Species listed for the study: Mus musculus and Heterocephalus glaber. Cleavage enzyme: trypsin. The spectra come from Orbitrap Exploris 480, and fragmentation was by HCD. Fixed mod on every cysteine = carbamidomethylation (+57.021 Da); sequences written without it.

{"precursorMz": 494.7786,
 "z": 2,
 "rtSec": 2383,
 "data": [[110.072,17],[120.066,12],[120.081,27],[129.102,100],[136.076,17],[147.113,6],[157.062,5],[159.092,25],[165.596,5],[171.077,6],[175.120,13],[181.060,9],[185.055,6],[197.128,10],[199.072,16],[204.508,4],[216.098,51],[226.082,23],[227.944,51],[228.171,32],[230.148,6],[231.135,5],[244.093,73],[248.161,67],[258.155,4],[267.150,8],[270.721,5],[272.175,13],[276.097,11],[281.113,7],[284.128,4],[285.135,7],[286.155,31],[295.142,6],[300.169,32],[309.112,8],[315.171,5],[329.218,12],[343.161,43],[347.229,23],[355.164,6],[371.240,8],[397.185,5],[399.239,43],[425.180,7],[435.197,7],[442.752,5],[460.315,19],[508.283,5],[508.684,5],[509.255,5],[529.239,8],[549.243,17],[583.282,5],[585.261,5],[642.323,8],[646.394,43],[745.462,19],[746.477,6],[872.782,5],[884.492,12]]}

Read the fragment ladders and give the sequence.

The 2+ precursor ion, m/z 494.7786, has neutral mass 987.543 Da.

In the y series, reading runs from the C-terminus and begins at water plus a proton (19.018):
y1 120.066: +101.048 = T
y2 248.161: +128.095 = K
y3 347.229: +99.068 = V
y4 460.315: +113.086 = L/I
y5 646.394: +186.079 = W
y6 745.462: +99.068 = V
The gap from the last y ion to the whole peptide (MH+) is 243.09, which corresponds to maybe D + Q, or E + N, or G + W; order not shown

Reading from the N-terminal end, the b series starts at a proton (1.007):
b2 244.093: +243.086 = maybe D + Q, or E + N, or G + W; order not shown
b3 343.161: +99.068 = V
b4 529.239: +186.078 = W
b5 642.323: +113.084 = L/I
MH+ less water exceeds the last b ion by 328.22, corresponding to a gap of unknown composition

Sequence with mass gaps: {243.086}VWLVKT. Read L as L or I.

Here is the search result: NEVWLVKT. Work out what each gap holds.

NE weighs 243.086, for the gap of 243.086.
Total: 987.539 Da calculated, 987.543 Da from the precursor.

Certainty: 99%
Peaks accounted for: 120.066 is y1, 159.092 is W immonium, 216.098 is a2, 226.082 is b2-H2O, 228.171 is internal VK, 230.148 is y2-H2O, 231.135 is y2-NH3, 244.093 is b2, 248.161 is y2, 272.175 is internal WL-CO, 286.155 is internal VW, 300.169 is internal WL, 329.218 is y3-H2O, 343.161 is b3, 347.229 is y3, 399.239 is internal VWL, 460.315 is y4, 529.239 is b4, 642.323 is b5, 646.394 is y5, 745.462 is y6